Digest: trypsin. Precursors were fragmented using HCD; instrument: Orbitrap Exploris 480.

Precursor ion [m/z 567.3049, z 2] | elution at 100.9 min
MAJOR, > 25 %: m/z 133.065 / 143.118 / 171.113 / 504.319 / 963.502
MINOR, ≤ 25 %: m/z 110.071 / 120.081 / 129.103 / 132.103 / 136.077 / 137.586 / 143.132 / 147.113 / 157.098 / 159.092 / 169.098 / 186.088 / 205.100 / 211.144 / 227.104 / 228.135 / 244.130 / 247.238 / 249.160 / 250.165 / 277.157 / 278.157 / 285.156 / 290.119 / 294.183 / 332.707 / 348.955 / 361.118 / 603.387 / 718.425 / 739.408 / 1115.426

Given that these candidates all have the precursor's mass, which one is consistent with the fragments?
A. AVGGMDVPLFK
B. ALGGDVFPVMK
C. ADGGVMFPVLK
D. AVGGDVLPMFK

Answer: A (AVGGMDVPLFK).

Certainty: confident, 99%
What each peak is: 120.081 = imm F, 129.103 = y1-H2O, 143.118 = a2, 147.113 = y1, 157.098 = internal VG, 171.113 = b2, 211.144 = internal PL, 228.135 = b3, 277.157 = y2-NH3, 285.156 = b4, 294.183 = y2, 361.118 = internal GGMD, 504.319 = y4, 603.387 = y5, 963.502 = y9